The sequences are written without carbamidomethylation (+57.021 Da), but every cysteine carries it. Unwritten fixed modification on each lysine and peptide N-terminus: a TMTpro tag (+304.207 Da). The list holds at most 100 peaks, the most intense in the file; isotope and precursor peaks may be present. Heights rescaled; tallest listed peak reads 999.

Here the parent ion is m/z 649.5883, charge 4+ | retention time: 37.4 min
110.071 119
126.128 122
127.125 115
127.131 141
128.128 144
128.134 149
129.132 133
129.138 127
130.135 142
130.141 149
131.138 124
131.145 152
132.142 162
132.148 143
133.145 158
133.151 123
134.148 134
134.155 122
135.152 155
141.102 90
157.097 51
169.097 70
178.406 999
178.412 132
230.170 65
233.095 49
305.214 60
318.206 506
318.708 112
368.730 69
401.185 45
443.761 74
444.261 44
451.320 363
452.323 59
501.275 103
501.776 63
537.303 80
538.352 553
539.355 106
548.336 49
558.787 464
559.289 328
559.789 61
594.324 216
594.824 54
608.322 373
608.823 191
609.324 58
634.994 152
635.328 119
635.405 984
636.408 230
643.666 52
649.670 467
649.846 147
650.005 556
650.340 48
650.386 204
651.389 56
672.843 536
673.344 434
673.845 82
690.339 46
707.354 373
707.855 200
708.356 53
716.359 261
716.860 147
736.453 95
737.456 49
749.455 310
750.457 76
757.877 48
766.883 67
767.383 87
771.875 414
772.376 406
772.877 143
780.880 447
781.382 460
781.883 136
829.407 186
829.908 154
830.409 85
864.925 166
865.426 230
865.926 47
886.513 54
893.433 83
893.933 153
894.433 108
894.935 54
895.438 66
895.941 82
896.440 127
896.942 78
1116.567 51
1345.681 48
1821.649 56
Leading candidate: TMIVHDDVESEPAMTPSK
Certainty: 99%
Calculated monoisotopic mass: 2594.3217 Da
Precursor mass error: +0.9 ppm
Protein match: Mitogen-activated protein kinase kinase kinase kinase 4 (MAP4K4, O95819)
Organism: Homo sapiens
Measured neutral mass: 2594.324 Da
Labelled peaks: 451.320 = y(1); 538.352 = y(2); 635.405 = y(3); 318.206 = y(3)^2; 736.453 = y(4); 368.730 = y(4)^2; 537.303 = b(2); 749.455 = b(4); 886.513 = b(5); 443.761 = b(5)^2; 501.275 = b(6)^2; 1116.567 = b(7); 558.787 = b(7)^2; 608.322 = b(8)^2; 672.843 = b(9)^2; 716.359 = b(10)^2; 780.880 = b(11)^2; 829.407 = b(12)^2; 864.925 = b(13)^2; 707.354 = b(10)-H2O^2; 771.875 = b(11)-H2O^2; 141.102 = internal PA-CO; 169.097 = internal PA; 233.095 = internal MT; 401.185 = internal PAMT; 110.071 = Imm-H; 305.214 = cleaved tag; 126.128 = reporter; 127.125 = reporter; 127.131 = reporter; 128.128 = reporter; 128.134 = reporter; 129.132 = reporter; 129.138 = reporter; 130.135 = reporter; 130.141 = reporter; 131.138 = reporter; 131.145 = reporter; 132.142 = reporter; 132.148 = reporter; 133.145 = reporter; 133.151 = reporter; 134.148 = reporter; 134.155 = reporter; 135.152 = reporter; 318.708 = y(3)^2 13C; 444.261 = b(5)^2 13C; 452.323 = y(1) 13C; 501.776 = b(6)^2 13C; 539.355 = y(2) 13C; 559.289 = b(7)^2 13C; 559.789 = b(7)^2 13C2; 608.823 = b(8)^2 13C; 609.324 = b(8)^2 13C2; 636.408 = y(3) 13C; 673.344 = b(9)^2 13C; 673.845 = b(9)^2 13C2; 707.855 = b(10)-H2O^2 13C; 708.356 = b(10)-H2O^2 13C2; 716.860 = b(10)^2 13C; 737.456 = y(4) 13C; 750.457 = b(4) 13C; 772.376 = b(11)-H2O^2 13C; 772.877 = b(11)-H2O^2 13C2; 781.382 = b(11)^2 13C; 781.883 = b(11)^2 13C2; 829.908 = b(12)^2 13C; 830.409 = b(12)^2 13C2; 865.426 = b(13)^2 13C; 865.926 = b(13)^2 13C2

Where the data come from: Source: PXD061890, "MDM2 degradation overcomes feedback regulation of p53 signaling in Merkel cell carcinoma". This one is from Homo sapiens. Digested with trypsin. Acquisition: HCD on Orbitrap Fusion Lumos.